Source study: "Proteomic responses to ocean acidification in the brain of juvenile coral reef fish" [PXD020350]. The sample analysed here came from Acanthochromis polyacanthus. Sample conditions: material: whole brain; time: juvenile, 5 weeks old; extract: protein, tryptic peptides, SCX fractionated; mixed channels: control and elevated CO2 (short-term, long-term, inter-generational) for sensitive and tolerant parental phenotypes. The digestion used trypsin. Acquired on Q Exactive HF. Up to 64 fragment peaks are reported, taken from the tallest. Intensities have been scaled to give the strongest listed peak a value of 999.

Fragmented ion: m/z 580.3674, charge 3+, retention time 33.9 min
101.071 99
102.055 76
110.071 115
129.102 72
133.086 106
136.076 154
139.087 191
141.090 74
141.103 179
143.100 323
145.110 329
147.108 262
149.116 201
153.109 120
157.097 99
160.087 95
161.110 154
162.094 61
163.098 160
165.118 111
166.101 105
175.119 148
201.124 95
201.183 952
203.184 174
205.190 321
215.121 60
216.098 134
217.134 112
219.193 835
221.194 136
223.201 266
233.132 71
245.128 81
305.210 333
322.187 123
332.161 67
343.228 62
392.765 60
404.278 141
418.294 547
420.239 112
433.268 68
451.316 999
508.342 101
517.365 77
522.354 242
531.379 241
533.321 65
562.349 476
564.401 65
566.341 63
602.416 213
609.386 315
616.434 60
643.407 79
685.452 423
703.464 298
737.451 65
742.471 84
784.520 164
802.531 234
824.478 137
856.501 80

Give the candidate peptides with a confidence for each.
(itraq8)-LLATVLSQSAK(itraq8)
Confidence: very strong

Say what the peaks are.
Imm-Q: 101.071
tag ion: 305.210
b1: 418.294
y1: 451.316
y2: 522.354
b2: 531.379
b3: 602.416
y3: 609.386
b4-H2O: 685.452
b4: 703.464
y4: 737.451
b5-H2O: 784.520
b5: 802.531
y5: 824.478

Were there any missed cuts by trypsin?
The peptide contains none.

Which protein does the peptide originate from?
Caskin-2 (A0A3Q1FDP7), residues 473 to 483 (shared; other genes: 4).